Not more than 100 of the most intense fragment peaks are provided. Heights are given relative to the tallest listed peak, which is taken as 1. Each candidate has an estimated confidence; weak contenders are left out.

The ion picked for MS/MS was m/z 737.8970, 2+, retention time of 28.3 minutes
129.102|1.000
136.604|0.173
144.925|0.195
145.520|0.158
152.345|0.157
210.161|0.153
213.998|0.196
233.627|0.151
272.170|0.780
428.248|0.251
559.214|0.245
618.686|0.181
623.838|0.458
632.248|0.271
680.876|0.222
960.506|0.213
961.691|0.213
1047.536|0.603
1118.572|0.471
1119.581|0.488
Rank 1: DLKASTQTTKEPR, probability 90%
Monoisotopic mass: 1473.7787 Da | Precursor mass error: +0.5 ppm | Matched intensity: 50% | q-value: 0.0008
Annotation:
- y2, 272.17
- y9, 1047.54
- y10 isotope, 1119.58
- y10, 1118.57
- y11(2+), 623.84
- b4, 428.25
- y8, 960.51

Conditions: Species listed for the study: Leishmania tarentolae and Trypanosoma cruzi cruzi. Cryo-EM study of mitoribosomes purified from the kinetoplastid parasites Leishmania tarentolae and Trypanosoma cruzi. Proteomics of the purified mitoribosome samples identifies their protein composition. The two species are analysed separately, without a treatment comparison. For digestion, trypsin was used. The experiment used Q Exactive as its mass spectrometer.